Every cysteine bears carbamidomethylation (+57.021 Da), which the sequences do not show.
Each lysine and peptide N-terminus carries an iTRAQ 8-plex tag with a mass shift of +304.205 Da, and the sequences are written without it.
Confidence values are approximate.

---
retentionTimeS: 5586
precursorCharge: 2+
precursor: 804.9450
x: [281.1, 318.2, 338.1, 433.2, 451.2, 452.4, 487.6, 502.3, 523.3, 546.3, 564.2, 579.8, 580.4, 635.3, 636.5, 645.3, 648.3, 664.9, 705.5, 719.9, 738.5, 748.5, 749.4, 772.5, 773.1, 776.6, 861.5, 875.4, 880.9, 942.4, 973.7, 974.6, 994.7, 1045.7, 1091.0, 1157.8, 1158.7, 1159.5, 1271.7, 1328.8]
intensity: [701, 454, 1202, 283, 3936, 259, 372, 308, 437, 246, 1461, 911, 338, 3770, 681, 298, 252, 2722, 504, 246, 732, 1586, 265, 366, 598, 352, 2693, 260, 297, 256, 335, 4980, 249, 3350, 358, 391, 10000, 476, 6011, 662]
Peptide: SLQDIIAILGM(+15.99)D
Match confidence: 0.99
Molecular formula: C63[13C]7H121N16[15N]O23S | Share of listed intensity explained: 78% | Backbone bonds with an ion: 5 of 11 | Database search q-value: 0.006 | Neutral mass: 1607.875 Da
Peak annotations:
- 281.1: y2
- 338.1: y3
- 433.2: y4-H2O
- 451.2: y4
- 546.3: y5-H2O
- 564.2: y5
- 635.3: y6
- 636.5: y6 13C
- 748.5: b4 or y7
- 861.5: y8 or b5
- 974.6: b6
- 1045.7: b7
- 1158.7: b8
- 1271.7: b9
- 1328.8: b10

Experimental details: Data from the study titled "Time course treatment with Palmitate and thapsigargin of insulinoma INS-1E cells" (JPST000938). Sample origin: Rattus rattus. Recorded for this sample: material: INS-1E insulinoma cells; strain: INS-1E. Proteolysis was carried out with trypsin. MS2 spectra: CID, acquired on LTQ Orbitrap Velos. Fragment masses are of low resolution, good to about 0.5 m/z.